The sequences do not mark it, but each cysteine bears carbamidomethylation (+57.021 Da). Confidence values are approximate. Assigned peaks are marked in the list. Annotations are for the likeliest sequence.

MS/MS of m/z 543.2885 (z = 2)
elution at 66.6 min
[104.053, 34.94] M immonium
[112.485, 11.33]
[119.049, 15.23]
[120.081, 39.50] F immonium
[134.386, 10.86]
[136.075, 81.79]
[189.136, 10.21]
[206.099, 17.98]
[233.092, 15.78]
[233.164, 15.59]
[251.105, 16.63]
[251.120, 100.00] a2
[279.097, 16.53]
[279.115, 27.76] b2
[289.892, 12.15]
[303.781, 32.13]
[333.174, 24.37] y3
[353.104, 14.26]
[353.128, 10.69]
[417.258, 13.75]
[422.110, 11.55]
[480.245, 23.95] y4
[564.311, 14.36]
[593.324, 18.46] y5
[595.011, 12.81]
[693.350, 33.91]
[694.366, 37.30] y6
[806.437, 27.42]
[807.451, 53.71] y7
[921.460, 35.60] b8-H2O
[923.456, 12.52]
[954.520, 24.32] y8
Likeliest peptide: MFLTLFGEK
Conf.: firm
Mods: none
Molecular formula: C52H80N10O13S
Calculated monoisotopic mass: 1084.5627 Da
Matched intensity: 51%
Bonds covered: 6 of 8
Precursor neutral mass: 1084.562 Da
Cleavage: one end was not made by the enzyme
Residues the ladder does not order: G7-K9

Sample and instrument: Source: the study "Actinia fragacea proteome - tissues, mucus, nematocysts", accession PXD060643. Sample species: Actinia fragacea. Conditions of this sample: extract: SDT buffer protein extract, trypsin digest. The protease here was trypsin. Instrument = Q Exactive HF; fragmentation = HCD.